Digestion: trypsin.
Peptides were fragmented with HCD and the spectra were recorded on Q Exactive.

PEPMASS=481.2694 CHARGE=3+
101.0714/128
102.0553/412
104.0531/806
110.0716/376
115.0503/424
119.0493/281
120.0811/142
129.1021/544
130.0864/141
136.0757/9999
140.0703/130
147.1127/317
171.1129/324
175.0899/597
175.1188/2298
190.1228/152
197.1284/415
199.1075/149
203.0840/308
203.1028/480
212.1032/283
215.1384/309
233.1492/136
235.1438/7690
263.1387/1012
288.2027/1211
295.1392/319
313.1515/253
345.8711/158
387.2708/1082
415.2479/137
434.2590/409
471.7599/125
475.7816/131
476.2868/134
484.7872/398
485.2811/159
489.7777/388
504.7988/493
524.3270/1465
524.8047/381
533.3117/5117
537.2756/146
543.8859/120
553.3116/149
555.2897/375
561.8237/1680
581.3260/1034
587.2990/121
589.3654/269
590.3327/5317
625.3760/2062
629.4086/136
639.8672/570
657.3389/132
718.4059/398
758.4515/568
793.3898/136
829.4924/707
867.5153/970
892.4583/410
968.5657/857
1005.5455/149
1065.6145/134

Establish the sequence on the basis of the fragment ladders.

The uncharged mass of the precursor at m/z 481.2694 (3+) is 1440.786 Da.

For the y series, read from the C-terminus and start from water plus a proton (19.018):
y1 175.1188: +156.1010 = R
y2 288.2027: +113.0839 = L/I
y3 387.2708: +99.0681 = V
y4 524.3270: +137.0562 = H
y5 625.3760: +101.0490 = T
y(n) 867.5153: +242.1393 = a gap that may be E + L/I, or K + N (this step gives no order)
y(n) 968.5657: +101.0504 = T
y(n) 1065.6145: +97.0488 = P
MH+ minus the last y ion: 376.18 = a gap of unknown composition

Result: [376.18]PT[242.1393]THVLR, incomplete where a mass is shown. L = Leu or Ile.

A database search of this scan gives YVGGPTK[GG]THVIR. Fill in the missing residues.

376.18 Da is YVGG, whose residues add up to 376.175.
242.1393 Da is K[GG], whose residues add up to 242.138.
The whole peptide comes to 1440.784 Da, against 1440.786 measured.

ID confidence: 99%
What each peak is: 110.0716 imm. H, 115.0503 int. GG, 136.0757 imm. Y, 171.1129 int. PT-CO, 175.1188 y1, 199.1075 int. PT, 212.1032 int. GGP, 235.1438 a2, 263.1387 b2, 288.2027 y2, 313.1515 int. GGPT, 387.2708 y3, 434.2590 y6^2, 475.7816 y7-H2O^2, 476.2868 y7-H2O^2 isotope, 484.7872 y7^2, 524.3270 y4, 533.3117 y8^2, 553.3116 y9-NH3^2, 561.8237 y9^2, 581.3260 y10-H2O^2, 590.3327 y10^2, 625.3760 y5, 639.8672 y11^2, 867.5153 y6, 968.5657 y7, 1065.6145 y8